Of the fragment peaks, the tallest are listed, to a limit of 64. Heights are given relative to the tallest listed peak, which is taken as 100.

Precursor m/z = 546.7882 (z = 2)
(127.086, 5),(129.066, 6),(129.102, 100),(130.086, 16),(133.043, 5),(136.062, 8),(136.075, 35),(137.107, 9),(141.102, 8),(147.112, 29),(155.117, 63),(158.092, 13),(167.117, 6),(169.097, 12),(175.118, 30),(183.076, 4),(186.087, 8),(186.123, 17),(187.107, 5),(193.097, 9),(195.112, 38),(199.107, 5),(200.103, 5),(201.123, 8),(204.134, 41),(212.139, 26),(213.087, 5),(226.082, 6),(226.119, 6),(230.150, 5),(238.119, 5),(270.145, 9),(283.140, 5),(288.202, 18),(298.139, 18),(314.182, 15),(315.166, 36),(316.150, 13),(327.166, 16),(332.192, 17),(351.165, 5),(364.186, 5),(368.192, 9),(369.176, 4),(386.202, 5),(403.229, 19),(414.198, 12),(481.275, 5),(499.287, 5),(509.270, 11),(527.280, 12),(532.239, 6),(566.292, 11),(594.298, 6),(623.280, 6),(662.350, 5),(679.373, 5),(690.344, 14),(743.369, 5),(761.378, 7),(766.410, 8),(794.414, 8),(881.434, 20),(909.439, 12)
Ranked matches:
- (+26.02)-GKDSLYAQGK	90%
Mods: an acetaldehyde adduct on the N-terminus
Calculated mass: 1091.5611 Da
Intensity explained: 67%
Bond coverage: 8 of 9
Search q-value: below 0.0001
Source protein: Large ribosomal subunit protein eL42 (RPL36A, P83881)
Organism: Homo sapiens
Fragment assignments:
y1-H2O: 129.102
y1-NH3: 130.086
Y immonium: 136.075
y1: 147.112
internal QG-CO: 158.092
internal QG: 186.087
y2-H2O: 186.123
y2-NH3: 187.107
b2-NH3: 195.112
internal AQ: 200.103
internal SL: 201.123
y2: 204.134
b2: 212.139
internal DSL-H2O: 298.139
y3-H2O: 314.182
y3-NH3: 315.166
internal DSL: 316.150
b3: 327.166
y3: 332.192
internal SLY: 364.186
y4-NH3: 386.202
y4: 403.229
b4: 414.198
a5: 499.287
b5-H2O: 509.270
b5: 527.280
y5: 566.292
y6-NH3: 662.350
y6: 679.373
b6: 690.344
b7-H2O: 743.369
b7: 761.378
y7: 766.410
y8: 881.434

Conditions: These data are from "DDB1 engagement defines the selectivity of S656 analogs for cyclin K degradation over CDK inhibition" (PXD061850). Derived from Homo sapiens. Recorded for this sample: strain: OCI-AML5; material: cells. The peptides result from digestion with trypsin. Recorded with HCD fragmentation (instrument: Q Exactive HF).